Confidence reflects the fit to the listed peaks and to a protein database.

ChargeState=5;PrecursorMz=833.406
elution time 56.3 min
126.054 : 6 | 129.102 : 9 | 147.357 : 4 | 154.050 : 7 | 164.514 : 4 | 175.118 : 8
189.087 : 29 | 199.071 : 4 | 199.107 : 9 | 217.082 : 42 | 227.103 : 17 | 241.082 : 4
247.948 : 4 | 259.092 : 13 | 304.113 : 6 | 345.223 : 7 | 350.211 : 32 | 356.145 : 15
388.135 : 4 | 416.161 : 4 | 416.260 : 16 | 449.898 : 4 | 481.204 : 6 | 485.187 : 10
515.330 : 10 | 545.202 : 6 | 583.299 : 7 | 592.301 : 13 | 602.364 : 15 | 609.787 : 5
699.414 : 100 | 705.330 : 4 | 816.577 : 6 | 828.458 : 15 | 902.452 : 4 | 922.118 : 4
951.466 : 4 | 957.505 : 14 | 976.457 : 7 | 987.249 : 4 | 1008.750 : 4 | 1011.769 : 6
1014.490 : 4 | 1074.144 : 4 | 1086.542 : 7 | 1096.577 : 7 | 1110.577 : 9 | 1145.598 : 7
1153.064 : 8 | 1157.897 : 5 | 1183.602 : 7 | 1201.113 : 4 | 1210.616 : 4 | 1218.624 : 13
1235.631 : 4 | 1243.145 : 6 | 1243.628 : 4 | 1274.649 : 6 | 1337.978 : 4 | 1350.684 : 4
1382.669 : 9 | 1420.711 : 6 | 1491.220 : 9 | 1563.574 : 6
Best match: SESEEEVLLVSSSRHPDRWIVPGGGM[Oxidation]EPEEEPSVAAVR - 90%
Mods: oxidation on M26; Formula: C177H280N50O64S; Calculated monoisotopic mass: 4161.9913 Da; Share of listed intensity explained: 68%; Source protein: Diphosphoinositol polyphosphate phosphohydrolase 1 (NUDT3, O95989); Taxon: Homo sapiens; Measured neutral mass: 4161.994 Da
Explained peaks: y1 (175.118), a2 (189.087), b2-H2O (199.071), internal-EP-CO (199.107), b2 (217.082), internal-EP (227.103), internal-EE-H2O (241.082), internal-EE (259.092), b3 (304.113), y3 (345.223), y7^2 (350.211), internal-EPE (356.145), internal-EEE (388.135), internal-PGGGM[Oxidation] (416.161), y4 (416.260), internal-EPEE (485.187), y5 (515.330), internal-PGGGM[Oxidation]E (545.202), y11-H2O^2 (583.299), y11^2 (592.301), y6 (602.364), y7 (699.414), y8 (828.458), y9 (957.505), y10 (1086.542), y11 (1183.602), b21^2 (1218.624)

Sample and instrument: The sample derives from Homo sapiens. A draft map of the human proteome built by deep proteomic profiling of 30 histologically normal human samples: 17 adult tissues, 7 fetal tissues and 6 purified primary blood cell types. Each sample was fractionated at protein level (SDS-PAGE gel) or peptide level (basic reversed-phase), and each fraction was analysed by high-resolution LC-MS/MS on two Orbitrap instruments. Recorded for this sample: clinical group: histologically normal; time: fetal; material: ovary; extract: basic reversed-phase peptide fractionation; method: basic reversed-phase fractionation, LTQ Orbitrap Elite; fraction: 09. Digestion: trypsin. Fragmentation: HCD.